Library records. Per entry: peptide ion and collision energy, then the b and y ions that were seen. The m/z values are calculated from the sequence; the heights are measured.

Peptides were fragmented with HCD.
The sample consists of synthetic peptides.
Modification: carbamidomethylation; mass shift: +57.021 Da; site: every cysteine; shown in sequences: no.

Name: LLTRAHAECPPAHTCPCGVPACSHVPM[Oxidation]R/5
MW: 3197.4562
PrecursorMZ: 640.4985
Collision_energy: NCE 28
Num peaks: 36
175.119 21 y1
227.175 11 b2
328.171 9 y5 2+
346.714 38 b6 2+
382.232 31 b7 2+
419.207 81 y3
446.754 62 b8 2+
451.702 14 y7 2+
485.582 11 b13 3+
495.225 38 y13 3+
518.276 26 y4
519.265 21 b14 3+
526.769 68 b9 2+
535.747 100 y9 2+
572.608 29 b15 3+
582.251 7 y15 3+
613.792 12 y11 2+
655.334 19 y5
658.303 15 b17 3+
659.340 40 b12 2+
677.310 27 b18 3+
683.967 14 y18 3+
693.807 7 y12 2+
710.333 49 b19 3+
716.318 61 y19 3+
727.870 18 b13 2+
742.334 58 y13 2+
766.363 14 b21 3+
769.662 16 y20 3+
836.355 11 y22 3+
858.409 20 b15 2+
902.397 15 y7
1015.461 33 b18 2+
1052.531 12 b9
1064.995 26 b19 2+
1070.487 52 y9

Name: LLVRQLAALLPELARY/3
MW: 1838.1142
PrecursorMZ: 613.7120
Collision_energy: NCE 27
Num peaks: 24
182.081 3 y1
227.175 4 b2
338.182 1 y2
374.703 54 y6 2+
397.766 3 b7 2+
409.219 1 y3
431.245 7 y7 2+
433.285 21 b8 2+
482.345 1 b4
489.827 20 b9 2+
522.303 6 y4
523.306 1 y9 2+
546.369 4 b10 2+
651.346 5 y5
723.488 1 b6
748.399 100 y6
794.525 3 b7
806.980 2 y14 2+
829.527 1 b15 2+
861.483 6 y7
865.562 28 b8
974.567 2 y8
978.646 35 b9
1091.730 18 b10

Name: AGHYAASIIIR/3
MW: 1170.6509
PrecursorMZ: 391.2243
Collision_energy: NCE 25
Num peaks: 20
175.119 11 y1
201.147 8 y3 2+
250.616 1 b5 2+
257.689 3 y4 2+
266.125 4 b3
286.135 1 b6 2+
288.203 38 y2
301.205 1 y5 2+
329.651 3 b7 2+
386.193 1 b8 2+
401.287 100 y3
429.188 6 b4
500.225 14 b5
514.371 18 y4
550.814 1 y10 2+
571.262 14 b6
601.403 13 y5
658.294 30 b7
672.440 1 y6
771.378 5 b8

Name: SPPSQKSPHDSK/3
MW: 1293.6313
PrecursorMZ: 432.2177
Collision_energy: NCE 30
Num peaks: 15
147.113 8 y1
185.092 43 b2
234.145 38 y2
292.145 2 y5 2+
349.172 10 y3
405.211 3 b8 2+
486.231 4 y4
507.254 21 y9 2+
531.254 4 b10 2+
555.781 100 y10 2+
583.283 28 y5
604.307 9 y11 2+
670.315 23 y6
798.410 15 y7
1013.501 10 y9

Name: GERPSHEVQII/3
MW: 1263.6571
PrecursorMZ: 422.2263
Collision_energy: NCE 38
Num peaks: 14
132.102 28 y1
187.071 2 b2
245.186 3 y2
332.662 60 b6 2+
343.172 9 b3
397.183 100 b7 2+
440.225 2 b4
446.717 19 b8 2+
510.746 4 b9 2+
527.257 11 b5
664.316 38 b6
793.359 30 b7
892.427 8 b8
1020.486 2 b9

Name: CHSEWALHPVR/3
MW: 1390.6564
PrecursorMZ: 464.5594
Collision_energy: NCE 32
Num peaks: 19
175.119 28 y1
186.124 4 y3 2+
254.653 18 y4 2+
274.187 3 y2
298.097 26 b2
346.714 2 y6 2+
371.240 100 y3
385.129 3 b3
439.753 6 y7 2+
508.299 34 y4
514.171 6 b4
547.791 7 y9 2+
616.320 7 y10 2+
621.383 14 y5
692.420 13 y6
700.251 4 b5
771.288 23 b6
878.500 7 y7
884.372 9 b7

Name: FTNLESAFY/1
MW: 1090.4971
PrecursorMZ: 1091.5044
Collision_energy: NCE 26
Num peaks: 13
249.123 11 b2
329.150 18 y2
363.166 90 b3
400.187 3 y3
476.250 79 b4
487.219 9 y4
605.293 100 b5
692.325 36 b6
729.345 8 y6
763.362 99 b7
843.388 3 y7
910.430 47 b8
944.436 1 y8

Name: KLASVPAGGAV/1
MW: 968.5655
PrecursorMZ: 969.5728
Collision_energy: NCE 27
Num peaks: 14
303.166 2 y4
313.223 3 b3
400.255 2 b4
471.256 100 y6
499.324 58 b5
570.325 7 y7
596.377 3 b6
657.357 2 y8
667.414 6 b7
724.435 7 b8
728.394 4 y9
781.457 6 b9
841.478 2 y10
852.494 13 b10

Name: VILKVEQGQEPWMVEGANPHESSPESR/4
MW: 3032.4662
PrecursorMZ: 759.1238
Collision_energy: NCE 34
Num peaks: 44
175.119 18 y1
213.160 97 b2
262.151 77 y2
326.244 21 b3
391.194 3 y3
396.180 9 y7 2+
405.758 3 b7 2+
434.269 3 b8 2+
454.339 13 b4
464.710 52 y8 2+
488.246 42 y4
498.298 8 b9 2+
513.236 88 y9 2+
553.407 26 b5
562.819 12 b10 2+
570.257 13 y10 2+
575.278 24 y5
605.776 8 y11 2+
611.346 4 b11 2+
634.287 60 y12 2+
637.288 24 y17 3+
662.310 71 y6
682.450 20 b6
698.808 66 y13 2+
748.342 71 y14 2+
791.353 61 y7
810.508 16 b7
813.862 62 y15 2+
867.530 12 b8
906.902 18 y16 2+
912.472 24 b16 2+
928.412 20 y8
955.429 27 y17 2+
995.588 13 b9
1019.950 2 y18 2+
1025.465 100 y9
1124.631 30 b10
1139.508 25 y10
1210.545 7 y11
1267.566 28 y12
1396.609 24 y13
1407.763 2 b12
1495.677 14 y14
1626.718 8 y15

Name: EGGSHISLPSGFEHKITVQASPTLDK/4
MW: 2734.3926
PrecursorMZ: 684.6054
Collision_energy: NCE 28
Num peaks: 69
147.113 13 y1
187.071 2 b2
244.093 1 b3
262.140 17 y2
287.166 25 y5 2+
330.682 14 y6 2+
331.125 1 b4
334.654 2 b7 2+
375.224 8 y3
391.196 4 b8 2+
430.230 12 y8 2+
439.722 6 b9 2+
468.184 12 b5
476.271 8 y4
479.764 5 y9 2+
479.940 7 y13 3+
483.238 4 b10 2+
511.749 3 b11 2+
522.954 3 y14 3+
530.288 1 y10 2+
571.977 5 y15 3+
573.324 81 y5
581.268 19 b6
585.283 7 b12 2+
590.984 15 y16 3+
593.300 2 b17 3+
619.995 3 y17 3+
626.323 12 b18 3+
649.804 1 b13 2+
650.877 9 y12 2+
652.346 100 y18 3+
660.356 60 y6
668.300 19 b7
669.009 9 b19 3+
690.041 5 y19 3+
692.688 10 b20 3+
718.334 5 b14 2+
719.051 5 y20 3+
719.407 30 y13 2+
721.699 10 b21 3+
731.393 87 y7
781.384 53 b8
782.381 34 b15 2+
783.928 14 y14 2+
802.432 4 y22 3+
825.427 5 b24 3+
831.443 3 y23 3+
838.923 7 b16 2+
850.450 3 y24 3+
857.462 8 y15 2+
859.452 36 y8
863.770 4 b25 3+
869.457 5 y25 3+
878.437 3 b9
885.973 21 y16 2+
889.447 8 b17 2+
929.489 27 y17 2+
938.981 11 b18 2+
958.520 7 y9
965.469 5 b10
978.015 28 y18 2+
1003.010 4 b19 2+
1022.490 7 b11
1038.529 3 b20 2+
1059.568 6 y10
1082.045 4 b21 2+
1169.559 3 b12
1172.652 4 y11
1300.747 2 y12

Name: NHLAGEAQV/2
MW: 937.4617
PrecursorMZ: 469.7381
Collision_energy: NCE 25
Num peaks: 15
118.086 20 y1
246.145 10 y2
252.109 12 b2
311.651 10 b6 2+
317.182 3 y3
347.169 41 b7 2+
365.193 15 b3
411.199 6 b8 2+
436.230 19 b4
493.252 9 b5
503.246 1 y5
574.283 1 y6
622.294 100 b6
693.331 70 b7
821.390 38 b8

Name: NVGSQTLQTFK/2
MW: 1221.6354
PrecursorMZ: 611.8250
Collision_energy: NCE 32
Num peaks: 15
147.113 7 y1
214.119 42 b2
271.140 5 b3
294.181 6 y2
358.172 2 b4
395.229 17 y3
505.269 4 y9 2+
523.287 14 y4
554.803 1 y10 2+
636.372 12 y5
737.419 18 y6
865.478 9 y7
952.510 14 y8
1009.531 100 y9
1108.600 1 y10